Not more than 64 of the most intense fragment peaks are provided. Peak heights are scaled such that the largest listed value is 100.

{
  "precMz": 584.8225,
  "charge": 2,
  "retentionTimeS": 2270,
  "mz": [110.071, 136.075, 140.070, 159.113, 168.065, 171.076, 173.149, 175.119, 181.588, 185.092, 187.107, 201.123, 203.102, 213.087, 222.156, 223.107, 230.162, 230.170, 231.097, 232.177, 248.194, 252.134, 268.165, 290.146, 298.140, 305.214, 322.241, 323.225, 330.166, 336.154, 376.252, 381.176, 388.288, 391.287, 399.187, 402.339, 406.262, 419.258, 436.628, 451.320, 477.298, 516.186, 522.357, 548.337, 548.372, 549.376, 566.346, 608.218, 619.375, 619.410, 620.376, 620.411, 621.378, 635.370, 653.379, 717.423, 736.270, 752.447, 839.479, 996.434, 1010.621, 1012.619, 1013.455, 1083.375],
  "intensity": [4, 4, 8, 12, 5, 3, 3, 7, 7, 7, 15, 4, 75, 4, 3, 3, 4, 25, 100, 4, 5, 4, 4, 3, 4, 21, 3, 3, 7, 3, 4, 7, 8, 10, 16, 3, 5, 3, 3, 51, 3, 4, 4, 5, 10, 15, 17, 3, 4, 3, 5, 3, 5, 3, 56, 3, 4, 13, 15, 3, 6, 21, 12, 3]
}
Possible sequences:
1. TEVSVSDK(tmtpro) [confident, 99%]
Error: -0.3 ppm
Matched intensity: 61%
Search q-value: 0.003
Source protein: N-acylneuraminate cytidylyltransferase (Cmas, Q99KK2)
Measured neutral mass: 1167.630 Da
Annotated peaks: 159.11 -> internal VS-CO, 187.11 -> internal VS, 203.10 -> a2, 213.09 -> b2-H2O, 231.10 -> b2, 305.21 -> intact tag, 330.17 -> b3, 399.19 -> b4-H2O, 451.32 -> y1, 548.34 -> y2-H2O, 566.35 -> y2, 635.37 -> y3-H2O, 653.38 -> y3, 752.45 -> y4, 839.48 -> y5

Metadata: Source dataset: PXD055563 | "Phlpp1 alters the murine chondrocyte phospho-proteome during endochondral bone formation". The origin of the sample is Mus musculus. Sample conditions: material: chondrocytes; extract: total protein (unenriched); fraction: 08. The proteins were cleaved with trypsin. Instrument used: Orbitrap Fusion Lumos.